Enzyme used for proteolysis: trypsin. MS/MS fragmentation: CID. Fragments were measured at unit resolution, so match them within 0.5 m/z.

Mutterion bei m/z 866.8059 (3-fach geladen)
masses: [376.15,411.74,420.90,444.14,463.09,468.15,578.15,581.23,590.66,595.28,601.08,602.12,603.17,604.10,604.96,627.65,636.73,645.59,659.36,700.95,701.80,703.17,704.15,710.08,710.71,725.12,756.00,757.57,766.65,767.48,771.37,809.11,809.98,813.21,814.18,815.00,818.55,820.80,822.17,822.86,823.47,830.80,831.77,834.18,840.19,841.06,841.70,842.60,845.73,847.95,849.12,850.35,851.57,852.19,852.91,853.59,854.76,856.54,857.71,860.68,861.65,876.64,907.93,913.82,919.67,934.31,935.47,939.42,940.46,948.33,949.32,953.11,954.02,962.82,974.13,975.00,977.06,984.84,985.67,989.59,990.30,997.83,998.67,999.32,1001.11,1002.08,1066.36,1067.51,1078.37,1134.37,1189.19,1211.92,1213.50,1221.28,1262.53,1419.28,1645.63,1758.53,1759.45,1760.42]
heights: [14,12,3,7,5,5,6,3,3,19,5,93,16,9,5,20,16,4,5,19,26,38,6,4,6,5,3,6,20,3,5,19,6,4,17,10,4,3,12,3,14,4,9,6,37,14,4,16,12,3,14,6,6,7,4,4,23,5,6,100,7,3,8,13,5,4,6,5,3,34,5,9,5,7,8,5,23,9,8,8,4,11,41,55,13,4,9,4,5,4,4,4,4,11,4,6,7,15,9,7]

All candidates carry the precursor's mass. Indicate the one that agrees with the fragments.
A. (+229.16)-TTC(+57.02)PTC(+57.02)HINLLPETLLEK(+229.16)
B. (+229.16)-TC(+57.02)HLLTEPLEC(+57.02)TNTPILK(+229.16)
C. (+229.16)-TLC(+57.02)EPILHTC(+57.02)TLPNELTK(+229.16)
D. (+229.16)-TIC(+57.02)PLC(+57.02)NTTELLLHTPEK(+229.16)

D. Matched b and y ions per candidate: 6 for A, 9 for B, 10 for C and 25 for D.

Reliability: 99%
Identified fragments: {"y1": 376.15, "b2": 444.14, "y3": 602.12, "y3 iso1": 603.17, "b9-18^2+": 636.73, "b4 or b10-18^2+": 700.95, "y4": 703.17, "y4 iso1": 704.15, "b10^2+": 710.08, "y11^2+": 756.00, "b11^2+": 766.65, "b5": 814.18, "b5 iso1": 815.00, "y5-18": 822.17, "b12^2+": 823.47, "y5": 840.19, "y5 iso1": 841.06, "precursor-18^3+": 860.68, "b14^2+": 948.33, "y6": 953.11, "y6 iso1": 954.02, "b6": 974.13, "b6 iso1": 975.00, "y15^2+": 997.83, "b15^2+": 999.32, "y7": 1066.36, "y7 iso1": 1067.51, "y17^2+": 1134.37, "b12": 1645.63, "b13": 1758.53, "b13 iso1": 1759.45}